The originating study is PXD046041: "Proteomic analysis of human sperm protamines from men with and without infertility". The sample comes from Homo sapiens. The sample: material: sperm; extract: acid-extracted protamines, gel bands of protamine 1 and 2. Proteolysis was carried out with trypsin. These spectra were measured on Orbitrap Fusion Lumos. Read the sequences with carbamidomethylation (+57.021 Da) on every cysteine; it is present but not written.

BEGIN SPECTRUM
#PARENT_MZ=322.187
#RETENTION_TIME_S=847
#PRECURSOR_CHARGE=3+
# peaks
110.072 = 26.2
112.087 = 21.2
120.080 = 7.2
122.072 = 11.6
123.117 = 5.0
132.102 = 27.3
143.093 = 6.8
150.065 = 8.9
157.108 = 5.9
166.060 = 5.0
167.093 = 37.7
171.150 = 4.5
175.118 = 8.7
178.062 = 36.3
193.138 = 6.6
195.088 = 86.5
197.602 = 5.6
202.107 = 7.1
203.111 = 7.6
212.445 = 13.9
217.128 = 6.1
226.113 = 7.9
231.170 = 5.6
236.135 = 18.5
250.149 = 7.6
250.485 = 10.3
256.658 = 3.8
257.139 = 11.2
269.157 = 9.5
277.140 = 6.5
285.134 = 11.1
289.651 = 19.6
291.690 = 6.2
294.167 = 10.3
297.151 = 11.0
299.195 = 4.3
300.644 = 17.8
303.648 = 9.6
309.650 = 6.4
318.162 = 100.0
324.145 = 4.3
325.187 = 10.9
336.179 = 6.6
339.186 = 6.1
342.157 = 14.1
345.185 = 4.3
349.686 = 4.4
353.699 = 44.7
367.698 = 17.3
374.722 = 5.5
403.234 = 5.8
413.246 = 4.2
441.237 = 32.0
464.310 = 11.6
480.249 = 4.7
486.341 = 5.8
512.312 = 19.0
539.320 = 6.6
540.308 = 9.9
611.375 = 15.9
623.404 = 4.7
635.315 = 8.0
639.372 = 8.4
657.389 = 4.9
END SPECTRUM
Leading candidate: GHFHRVVI (prob. 98%)
Modifications: none
Chemical formula: C45H69N15O9
Calculated monoisotopic mass: 963.5403 Da
Explained intensity: 47%
Bonds covered: 6 of 7
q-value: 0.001
Source protein: Semenogelin-1 (SEMG1, P04279)
Protein's organism: Homo sapiens
Neutral mass: 963.539 Da
Specificity: one end was not made by the enzyme
Assigned peaks:
- 110.07: Imm-H
- 112.09: Imm-R-NH3
- 120.08: Imm-F
- 132.10: y(1)
- 167.09: a(2)
- 195.09: b(2)
- 231.17: y(2)
- 309.65: b(5)-NH3²⁺
- 318.16: b(5)²⁺
- 324.15: b(3)-H2O
- 342.16: b(3)
- 367.70: b(6)²⁺
- 441.24: FHR internal
- 486.34: y(4)
- 540.31: FHRV internal
- 623.40: y(5)
- 635.32: b(5)